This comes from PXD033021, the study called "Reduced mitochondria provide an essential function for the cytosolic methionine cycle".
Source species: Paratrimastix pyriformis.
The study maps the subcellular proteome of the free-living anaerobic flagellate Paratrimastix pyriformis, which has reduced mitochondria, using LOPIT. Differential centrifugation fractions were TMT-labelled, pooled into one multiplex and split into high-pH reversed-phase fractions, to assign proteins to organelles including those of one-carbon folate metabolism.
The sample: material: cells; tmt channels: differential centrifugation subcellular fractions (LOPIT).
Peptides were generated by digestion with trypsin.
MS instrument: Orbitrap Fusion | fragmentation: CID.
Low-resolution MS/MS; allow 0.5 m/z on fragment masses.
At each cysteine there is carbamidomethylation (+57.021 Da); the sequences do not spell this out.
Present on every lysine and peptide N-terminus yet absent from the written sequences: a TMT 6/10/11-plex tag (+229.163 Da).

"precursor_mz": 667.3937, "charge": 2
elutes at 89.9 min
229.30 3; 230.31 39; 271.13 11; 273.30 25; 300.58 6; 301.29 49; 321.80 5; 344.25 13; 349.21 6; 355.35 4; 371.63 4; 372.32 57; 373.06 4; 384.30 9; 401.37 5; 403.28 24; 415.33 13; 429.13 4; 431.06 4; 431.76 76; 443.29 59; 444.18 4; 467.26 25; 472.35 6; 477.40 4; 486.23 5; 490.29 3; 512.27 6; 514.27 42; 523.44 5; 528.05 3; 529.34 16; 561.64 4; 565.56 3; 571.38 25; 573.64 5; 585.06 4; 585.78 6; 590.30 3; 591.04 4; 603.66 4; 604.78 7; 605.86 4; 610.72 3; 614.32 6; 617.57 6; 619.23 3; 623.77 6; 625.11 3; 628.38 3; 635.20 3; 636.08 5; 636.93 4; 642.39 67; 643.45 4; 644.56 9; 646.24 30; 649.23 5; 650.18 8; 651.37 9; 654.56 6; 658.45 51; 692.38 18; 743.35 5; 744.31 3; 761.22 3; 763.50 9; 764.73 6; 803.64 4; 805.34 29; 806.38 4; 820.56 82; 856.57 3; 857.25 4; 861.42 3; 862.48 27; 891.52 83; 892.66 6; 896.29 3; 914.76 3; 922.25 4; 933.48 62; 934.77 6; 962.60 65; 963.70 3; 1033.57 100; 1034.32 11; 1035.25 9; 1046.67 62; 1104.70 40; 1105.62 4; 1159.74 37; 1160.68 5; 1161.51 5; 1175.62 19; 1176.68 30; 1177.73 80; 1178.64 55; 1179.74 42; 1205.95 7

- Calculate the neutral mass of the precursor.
  Computed: 1332.773 Da. Method: (m/z − 1.00728) × 2.

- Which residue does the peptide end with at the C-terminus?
  That is arginine (R).

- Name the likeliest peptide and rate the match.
  AAAAGAYGALLR (0.99)

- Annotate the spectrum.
  - 271.13: y2-NH3
- 273.30: a1
- 301.29: b1
- 344.25: a2
- 372.32: b2
- 384.30: y3-NH3
- 401.37: y3
- 415.33: a3
- 443.29: b3
- 444.18: b3 isotope
- 472.35: y4
- 514.27: b4
- 529.34: y5
- 571.38: b5
- 642.39: b6
- 643.45: b6 isotope
- 658.45: precursor-H2O++
- 692.38: y6
- 763.50: y7
- 805.34: b7
- 806.38: b7 isotope
- 820.56: y8
- 862.48: b8
- 891.52: y9
- 892.66: y9 isotope
- 933.48: b9
- 962.60: y10
- 963.70: y10 isotope
- 1033.57: y11
- 1046.67: b10
- 1159.74: b11
- 1160.68: b11 isotope

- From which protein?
  Uncharacterized protein (PAPYR_3381, A0ABQ8UQP6), residues 615 to 626.

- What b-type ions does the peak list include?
  b1, b2, b3, b4, b5, b6, b7, b8, b9, b10 and b11.

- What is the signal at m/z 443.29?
  The identity of the m/z 443.29 peak is b3: the first 3 residues (AAA), charge 1+.